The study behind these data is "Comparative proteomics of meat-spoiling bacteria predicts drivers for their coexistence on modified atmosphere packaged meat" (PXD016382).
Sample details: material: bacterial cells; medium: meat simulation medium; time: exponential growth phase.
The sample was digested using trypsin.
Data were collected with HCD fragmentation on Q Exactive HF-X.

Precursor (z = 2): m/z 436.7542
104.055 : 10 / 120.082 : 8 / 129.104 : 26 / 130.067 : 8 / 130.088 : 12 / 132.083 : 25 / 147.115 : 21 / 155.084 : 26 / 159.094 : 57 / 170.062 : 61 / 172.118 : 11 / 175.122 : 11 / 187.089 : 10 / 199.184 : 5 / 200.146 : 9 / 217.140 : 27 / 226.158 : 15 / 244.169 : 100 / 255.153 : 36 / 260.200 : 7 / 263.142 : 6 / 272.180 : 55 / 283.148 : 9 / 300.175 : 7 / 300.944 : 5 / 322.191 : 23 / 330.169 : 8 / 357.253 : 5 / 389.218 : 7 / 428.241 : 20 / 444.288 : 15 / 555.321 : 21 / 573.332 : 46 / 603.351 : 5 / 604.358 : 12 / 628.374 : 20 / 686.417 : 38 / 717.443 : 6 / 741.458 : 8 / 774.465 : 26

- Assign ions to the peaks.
  244.17 y2, 159.09 immonium W, 272.18 a2, 573.33 y5, 686.42 y6, 129.10 y1-18, 147.12 y1, 555.32 y5-18, 428.24 p-17(2+), 444.29 y4, 226.16 y2-18, 130.09 y1-17, 330.17 int(IES), 300.18 b2, 357.25 y3

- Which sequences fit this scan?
  WIESLPK
Confidence in the match: 0.99

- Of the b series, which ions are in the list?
  b2.

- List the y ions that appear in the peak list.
  y1, y2, y3, y4, y5 and y6.